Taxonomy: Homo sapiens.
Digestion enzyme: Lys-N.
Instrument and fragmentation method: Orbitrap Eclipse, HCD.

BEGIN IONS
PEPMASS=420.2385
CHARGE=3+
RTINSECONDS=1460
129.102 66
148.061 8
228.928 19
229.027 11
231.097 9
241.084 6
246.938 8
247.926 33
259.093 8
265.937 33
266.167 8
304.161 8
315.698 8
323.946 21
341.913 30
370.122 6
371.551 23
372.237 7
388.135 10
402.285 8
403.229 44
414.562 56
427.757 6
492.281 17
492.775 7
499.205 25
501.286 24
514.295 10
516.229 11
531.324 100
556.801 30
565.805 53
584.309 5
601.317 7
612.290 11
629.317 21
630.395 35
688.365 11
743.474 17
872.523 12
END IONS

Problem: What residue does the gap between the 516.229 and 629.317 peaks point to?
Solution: For a gap of 113.088, the match is leucine or isoleucine (L/I), with residue mass 113.084.

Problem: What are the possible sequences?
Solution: KEEELVKVRE
Posterior probability: 0.99

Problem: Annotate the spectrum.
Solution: 148.061 -> y1, 231.097 -> int EE-CO, 241.084 -> int EE-H2O, 259.093 -> int EE, 266.167 -> y4 2+, 304.161 -> y2, 315.698 -> y5 2+, 370.122 -> int EEE-H2O, 372.237 -> y6 2+, 388.135 -> int EEE, 403.229 -> y3, 414.562 -> precursor-NH3 3+, 427.757 -> y7-H2O 2+, 492.281 -> y8-H2O 2+, 492.775 -> y8-NH3 2+, 499.205 -> b4-NH3, 501.286 -> y8 2+, 514.295 -> y4-NH3, 516.229 -> b4, 531.324 -> y4, 556.801 -> y9-H2O 2+, 565.805 -> y9 2+, 601.317 -> a5, 612.290 -> b5-NH3, 629.317 -> b5, 630.395 -> y5, 743.474 -> y6, 872.523 -> y7

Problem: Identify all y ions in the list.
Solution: y1, y2, y3, y4, y5, y6, y7, y8 and y9.

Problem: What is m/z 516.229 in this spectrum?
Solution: Identity of m/z 516.229: b4 - the first 4 residues (KEEE), charge 1+.

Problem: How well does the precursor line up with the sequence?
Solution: Calculation gives m/z 420.2382, hence an error of +0.6 ppm.

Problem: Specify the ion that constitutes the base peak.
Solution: Ion y4 is the peak at m/z 531.324: the last 4 residues (KVRE), charge 1+.